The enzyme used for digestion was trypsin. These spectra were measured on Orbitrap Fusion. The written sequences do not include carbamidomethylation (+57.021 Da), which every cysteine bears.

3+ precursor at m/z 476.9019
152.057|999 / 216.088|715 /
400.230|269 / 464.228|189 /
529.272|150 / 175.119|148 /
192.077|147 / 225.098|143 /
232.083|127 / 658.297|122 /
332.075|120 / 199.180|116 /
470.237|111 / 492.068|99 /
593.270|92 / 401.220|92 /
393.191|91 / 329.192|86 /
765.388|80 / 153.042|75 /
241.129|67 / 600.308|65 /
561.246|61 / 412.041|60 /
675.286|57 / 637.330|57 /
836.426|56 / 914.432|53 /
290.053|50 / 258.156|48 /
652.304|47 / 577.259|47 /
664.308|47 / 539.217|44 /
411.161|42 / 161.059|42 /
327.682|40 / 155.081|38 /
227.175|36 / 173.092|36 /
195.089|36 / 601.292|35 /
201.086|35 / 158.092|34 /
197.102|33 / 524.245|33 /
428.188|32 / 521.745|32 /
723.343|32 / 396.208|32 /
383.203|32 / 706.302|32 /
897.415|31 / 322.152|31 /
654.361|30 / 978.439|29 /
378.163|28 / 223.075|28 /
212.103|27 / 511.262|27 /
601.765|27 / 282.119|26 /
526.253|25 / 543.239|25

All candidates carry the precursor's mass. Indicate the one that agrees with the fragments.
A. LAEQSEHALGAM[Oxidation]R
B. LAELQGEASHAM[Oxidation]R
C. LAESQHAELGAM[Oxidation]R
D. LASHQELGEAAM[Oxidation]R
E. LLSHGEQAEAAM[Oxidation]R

Candidate E. Matched b and y fragment ions: 5 for A, 5 for B, 5 for C, 8 for D and 12 for E.

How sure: firm
Assignments:
158.092 → y1-NH3
175.119 → y1
199.180 → a2
227.175 → b2
258.156 → y2-CH4SO
282.119 → internal-SHG
322.152 → y2
329.192 → y3-CH4SO
393.191 → y3
400.230 → y4-CH4SO
411.161 → internal-SHGE
464.228 → y4
529.272 → y5-CH4SO
593.270 → y5
600.308 → y6-CH4SO
601.765 → y11++
637.330 → b6
664.308 → y6
765.388 → b7
836.426 → b8
914.432 → y9-CH4SO
978.439 → y9